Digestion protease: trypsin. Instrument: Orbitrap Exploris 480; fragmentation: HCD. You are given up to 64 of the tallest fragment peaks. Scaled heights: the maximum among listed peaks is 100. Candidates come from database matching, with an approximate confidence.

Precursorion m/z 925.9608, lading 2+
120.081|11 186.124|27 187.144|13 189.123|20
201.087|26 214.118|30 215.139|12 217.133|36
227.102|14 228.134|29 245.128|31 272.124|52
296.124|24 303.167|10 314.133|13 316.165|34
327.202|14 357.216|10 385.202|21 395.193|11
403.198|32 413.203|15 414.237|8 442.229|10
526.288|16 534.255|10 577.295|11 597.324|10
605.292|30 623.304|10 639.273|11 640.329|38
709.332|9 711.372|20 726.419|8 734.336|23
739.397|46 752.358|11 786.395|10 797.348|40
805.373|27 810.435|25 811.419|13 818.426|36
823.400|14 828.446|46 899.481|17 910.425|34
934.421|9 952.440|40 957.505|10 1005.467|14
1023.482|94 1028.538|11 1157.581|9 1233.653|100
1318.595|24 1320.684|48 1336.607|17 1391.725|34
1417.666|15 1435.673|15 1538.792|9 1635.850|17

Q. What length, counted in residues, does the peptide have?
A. Residue count: 18.

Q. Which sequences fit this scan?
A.
#1 AEALGYEAFAPESVLNVA (confidence 0.99)

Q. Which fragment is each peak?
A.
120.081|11 [immonium F] 186.124|27 [?] 187.144|13 [?] 189.123|20 [y2]
201.087|26 [b2] 214.118|30 [?] 215.139|12 [?] 217.133|36 [?]
227.102|14 [?] 228.134|29 [?] 245.128|31 [?] 272.124|52 [b3]
296.124|24 [internal PES-H2O] 303.167|10 [y3] 314.133|13 [internal PES] 316.165|34 [internal FAP]
327.202|14 [internal VLN] 357.216|10 [?] 385.202|21 [?] 395.193|11 [?]
403.198|32 [?] 413.203|15 [internal PESV] 414.237|8 [a5] 442.229|10 [b5]
526.288|16 [internal PESVL] 534.255|10 [?] 577.295|11 [a6] 597.324|10 [?]
605.292|30 [b6] 623.304|10 [?] 639.273|11 [?] 640.329|38 [internal PESVLN]
709.332|9 [?] 711.372|20 [?] 726.419|8 [?] 734.336|23 [b7]
739.397|46 [?] 752.358|11 [?] 786.395|10 [?] 797.348|40 [?]
805.373|27 [b8] 810.435|25 [y8-H2O] 811.419|13 [y8-NH3] 818.426|36 [?]
823.400|14 [?] 828.446|46 [y8] 899.481|17 [y9] 910.425|34 [?]
934.421|9 [?] 952.440|40 [b9] 957.505|10 [?] 1005.467|14 [b10-H2O]
1023.482|94 [b10] 1028.538|11 [y10-H2O] 1157.581|9 [?] 1233.653|100 [?]
1318.595|24 [b13-H2O] 1320.684|48 [?] 1336.607|17 [b13] 1391.725|34 [?]
1417.666|15 [b14-H2O] 1435.673|15 [b14] 1538.792|9 [?] 1635.850|17 [?]

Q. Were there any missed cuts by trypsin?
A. No.

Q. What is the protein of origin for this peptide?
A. Alanine dehydrogenase (aldA, Q1MHV1, Rhizobium johnstonii), residues 355 to 372; it is shared, with other genes numbering 3.

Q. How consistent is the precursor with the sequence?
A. The theoretical m/z is 925.9622, which gives an error of -1.5 ppm.

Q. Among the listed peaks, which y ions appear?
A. y2, y3, y8 and y9.